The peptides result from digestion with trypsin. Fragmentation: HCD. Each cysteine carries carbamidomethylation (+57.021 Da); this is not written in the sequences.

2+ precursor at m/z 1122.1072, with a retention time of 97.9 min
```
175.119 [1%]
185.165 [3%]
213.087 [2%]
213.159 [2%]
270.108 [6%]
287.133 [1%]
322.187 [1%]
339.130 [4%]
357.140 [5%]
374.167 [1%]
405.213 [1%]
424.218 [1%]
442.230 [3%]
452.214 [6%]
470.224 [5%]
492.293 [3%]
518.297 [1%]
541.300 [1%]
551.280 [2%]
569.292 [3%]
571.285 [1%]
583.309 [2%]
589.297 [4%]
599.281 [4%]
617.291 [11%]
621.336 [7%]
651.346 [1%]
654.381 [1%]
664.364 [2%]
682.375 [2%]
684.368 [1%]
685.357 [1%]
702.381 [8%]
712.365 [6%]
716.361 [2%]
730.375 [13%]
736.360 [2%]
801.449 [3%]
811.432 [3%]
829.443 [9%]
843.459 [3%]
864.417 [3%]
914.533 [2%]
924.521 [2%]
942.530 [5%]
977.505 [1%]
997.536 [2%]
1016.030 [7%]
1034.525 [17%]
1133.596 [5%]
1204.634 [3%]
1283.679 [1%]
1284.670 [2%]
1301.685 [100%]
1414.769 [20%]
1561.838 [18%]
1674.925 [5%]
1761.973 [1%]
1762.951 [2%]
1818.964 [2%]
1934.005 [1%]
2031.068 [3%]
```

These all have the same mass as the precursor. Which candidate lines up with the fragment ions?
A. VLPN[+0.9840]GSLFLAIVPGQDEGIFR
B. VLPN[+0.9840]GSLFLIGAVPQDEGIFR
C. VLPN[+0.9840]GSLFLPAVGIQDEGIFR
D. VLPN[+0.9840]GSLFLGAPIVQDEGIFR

It is C, VLPN[+0.9840]GSLFLPAVGIQDEGIFR. Match counts for b and y ions: 21 for A, 21 for B, 24 for C and 21 for D.

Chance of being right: 99%
Matched peaks: y1 = 175.119; a2 = 185.165; int. PN[+0.9840] = 213.087; b2 = 213.159; int. PN[+0.9840]G = 270.108; y2 = 322.187; int. PN[+0.9840]GS = 357.140; int. GSLF = 405.213; int. PN[+0.9840]GSL = 470.224; y4 = 492.293; a6 = 541.300; b6-H2O = 551.280; b6 = 569.292; int. PN[+0.9840]GSLF = 617.291; y5 = 621.336; y12^2 = 651.346; a7 = 654.381; b7-H2O = 664.364; b7 = 682.375; y6 = 736.360; a8 = 801.449; b8-H2O = 811.432; b8 = 829.443; y7 = 864.417; a9 = 914.533; b9-H2O = 924.521; b9 = 942.530; y8 = 977.505; y19^2 = 1016.030; y9 = 1034.525; y10 = 1133.596; y11 = 1204.634; y12-H2O = 1283.679; y12-NH3 = 1284.670; y12 = 1301.685; y13 = 1414.769; y14 = 1561.838; y15 = 1674.925; y17 = 1818.964; y18 = 1934.005; y19 = 2031.068